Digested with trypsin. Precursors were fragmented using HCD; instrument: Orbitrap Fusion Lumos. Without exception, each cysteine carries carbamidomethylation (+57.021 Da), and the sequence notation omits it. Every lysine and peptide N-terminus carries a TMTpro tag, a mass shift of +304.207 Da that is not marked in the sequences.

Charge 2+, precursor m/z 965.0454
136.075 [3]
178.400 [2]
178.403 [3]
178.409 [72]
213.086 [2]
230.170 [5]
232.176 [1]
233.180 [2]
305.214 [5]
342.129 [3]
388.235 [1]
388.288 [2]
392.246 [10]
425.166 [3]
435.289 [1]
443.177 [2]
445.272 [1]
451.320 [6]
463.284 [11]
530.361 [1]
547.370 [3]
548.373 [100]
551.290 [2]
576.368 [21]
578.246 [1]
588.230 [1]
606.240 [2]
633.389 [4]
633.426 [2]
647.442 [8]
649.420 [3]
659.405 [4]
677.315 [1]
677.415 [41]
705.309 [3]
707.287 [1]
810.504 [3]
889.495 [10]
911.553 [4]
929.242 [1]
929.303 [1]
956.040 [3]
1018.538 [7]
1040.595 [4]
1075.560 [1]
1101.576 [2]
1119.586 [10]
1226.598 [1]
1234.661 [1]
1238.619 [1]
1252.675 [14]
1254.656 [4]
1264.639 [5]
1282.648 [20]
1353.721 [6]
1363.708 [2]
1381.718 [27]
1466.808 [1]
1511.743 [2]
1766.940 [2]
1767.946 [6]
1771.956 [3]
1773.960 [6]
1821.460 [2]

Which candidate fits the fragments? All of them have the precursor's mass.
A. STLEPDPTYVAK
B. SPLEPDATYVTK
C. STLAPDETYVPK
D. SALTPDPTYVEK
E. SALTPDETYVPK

Answer E: SALTPDETYVPK.

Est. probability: 0.99
Peak assignments: imm. Y at 136.075, PD internal at 213.086, cleaved tag at 305.214, PDE internal at 342.129, b1 at 392.246, a2 at 435.289, TPDE internal at 443.177, b2-H2O at 445.272, y1 at 451.320, b2 at 463.284, y2-H2O at 530.361, y2 at 548.373, b3 at 576.368, PDETY internal at 606.240, y3 at 647.442, a4 at 649.420, b4-H2O at 659.405, b4 at 677.415, PDETYV internal at 705.309, y4 at 810.504, b6 at 889.495, y5 at 911.553, parent-H2O^2+ at 956.040, b7 at 1018.538, y6 at 1040.595, b8-H2O at 1101.576, b8 at 1119.586, y8-H2O at 1234.661, y8 at 1252.675, a9 at 1254.656, b9-H2O at 1264.639, b9 at 1282.648, y9 at 1353.721, b10-H2O at 1363.708, b10 at 1381.718, y10 at 1466.808